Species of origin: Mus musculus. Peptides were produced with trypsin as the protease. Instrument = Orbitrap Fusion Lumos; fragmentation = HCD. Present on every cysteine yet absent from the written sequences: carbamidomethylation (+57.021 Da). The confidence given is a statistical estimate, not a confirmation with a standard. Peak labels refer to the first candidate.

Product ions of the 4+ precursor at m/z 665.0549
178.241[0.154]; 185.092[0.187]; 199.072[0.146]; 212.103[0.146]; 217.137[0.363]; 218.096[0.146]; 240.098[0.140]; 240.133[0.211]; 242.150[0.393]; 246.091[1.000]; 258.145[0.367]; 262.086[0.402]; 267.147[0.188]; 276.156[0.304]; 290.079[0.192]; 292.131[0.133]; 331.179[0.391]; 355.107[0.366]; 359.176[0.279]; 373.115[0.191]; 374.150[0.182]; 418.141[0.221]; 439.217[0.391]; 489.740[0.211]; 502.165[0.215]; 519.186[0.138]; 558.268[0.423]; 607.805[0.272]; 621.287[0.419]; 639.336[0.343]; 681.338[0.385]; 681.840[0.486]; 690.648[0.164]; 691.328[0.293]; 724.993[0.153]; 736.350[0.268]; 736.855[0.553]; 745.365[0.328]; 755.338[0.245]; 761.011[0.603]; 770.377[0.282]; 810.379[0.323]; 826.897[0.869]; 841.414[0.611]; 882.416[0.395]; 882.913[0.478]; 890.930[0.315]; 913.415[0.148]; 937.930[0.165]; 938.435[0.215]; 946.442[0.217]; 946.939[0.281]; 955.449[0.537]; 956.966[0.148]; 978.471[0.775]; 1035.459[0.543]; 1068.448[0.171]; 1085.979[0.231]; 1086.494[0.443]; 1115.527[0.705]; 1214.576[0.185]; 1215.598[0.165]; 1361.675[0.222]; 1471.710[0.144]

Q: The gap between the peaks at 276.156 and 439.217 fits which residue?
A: Observed difference: 163.061. Matching residue: tyrosine (Y). Residue mass: 163.063.

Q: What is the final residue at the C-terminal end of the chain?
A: Residue: lysine (K).

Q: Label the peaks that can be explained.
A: 218.096 -> a3, 242.150 -> IQ internal, 246.091 -> b3, 258.145 -> y2-18, 262.086 -> TC internal, 276.156 -> y2, 290.079 -> CE internal, 292.131 -> QY internal, 331.179 -> a4, 359.176 -> b4, 418.141 -> CEQ internal, 439.217 -> y3, 489.740 -> y8^2+, 519.186 -> QTCE internal, 558.268 -> y9^2+, 607.805 -> y10^2+, 639.336 -> y5, 681.338 -> y11^2+, 681.840 -> y11^2+ isotope, 690.648 -> y16^3+, 736.855 -> y12-17^2+, 745.365 -> y12^2+, 770.377 -> y6, 826.897 -> y13^2+, 841.414 -> y7, 882.416 -> y14-17^2+, 882.913 -> y14-17^2+ isotope, 890.930 -> y14^2+, 946.442 -> y15-18^2+, 946.939 -> y15-17^2+, 955.449 -> y15^2+, 978.471 -> y8, 1035.459 -> y16^2+, 1085.979 -> y17^2+, 1115.527 -> y9, 1361.675 -> y11, 1471.710 -> y12-18

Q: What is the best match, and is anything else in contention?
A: GGMIQTCEQYQFVHHAMSLYEK, probability 0.99